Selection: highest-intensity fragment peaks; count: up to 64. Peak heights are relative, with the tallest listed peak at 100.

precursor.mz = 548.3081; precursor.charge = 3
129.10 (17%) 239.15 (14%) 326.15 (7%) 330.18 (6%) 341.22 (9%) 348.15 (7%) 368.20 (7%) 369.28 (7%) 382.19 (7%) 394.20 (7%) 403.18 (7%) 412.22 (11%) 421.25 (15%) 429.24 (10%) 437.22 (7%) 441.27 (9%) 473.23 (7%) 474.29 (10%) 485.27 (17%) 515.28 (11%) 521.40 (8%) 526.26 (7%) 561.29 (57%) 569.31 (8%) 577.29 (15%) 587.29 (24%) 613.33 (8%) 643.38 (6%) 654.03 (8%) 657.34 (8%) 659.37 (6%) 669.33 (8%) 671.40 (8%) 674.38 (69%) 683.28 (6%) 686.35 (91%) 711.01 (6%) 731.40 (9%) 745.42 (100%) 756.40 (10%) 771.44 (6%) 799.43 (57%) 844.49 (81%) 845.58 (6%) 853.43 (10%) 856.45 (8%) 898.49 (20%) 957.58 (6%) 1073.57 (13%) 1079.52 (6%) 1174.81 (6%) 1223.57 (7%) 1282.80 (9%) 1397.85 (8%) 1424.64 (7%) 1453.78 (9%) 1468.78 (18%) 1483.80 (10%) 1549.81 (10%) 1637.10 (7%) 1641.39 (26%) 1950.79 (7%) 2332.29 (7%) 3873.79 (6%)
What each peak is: 561.29: y5, 674.38: y6 +L, 745.42: y7 +A, 844.49: y8 +V, 957.58: y9 +I, 473.23: b5, 587.29: b6 +N, 686.35: b7 +V, 799.43: b8 +I, 898.49: b9 +V, 485.27: b10^2 +A, 756.40: b15^2, 669.33: b7-NH3, 429.24: int KSNV
Match: AGEKSNVIVALARDSL
Match probability: 99%
Chemical formula: C70H123N21O24
Mass error: -1.5 ppm
Source protein: Sortilin-related receptor (SORL1, Q92673)
Residues: 110-125
Taxon: Homo sapiens
Residues the ladder does not order: A1-S5, A12-S15

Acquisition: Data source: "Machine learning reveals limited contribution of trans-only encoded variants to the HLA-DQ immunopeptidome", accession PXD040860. The sample was sourced from Homo sapiens. Experimental condition: run type: fraction series; strain: IHW09052; material: HLA-homozygous B lymphoblastoid cells; medium: RPMI with 15% fetal bovine serum and sodium pyruvate; extract: HLA-DQ-bound peptides (SPVL3 antibody affinity eluate); fraction: RP-HPLC fraction 24. Proteolytic digestion was not part of the sample preparation. Mass spectrometer: TripleTOF 5600.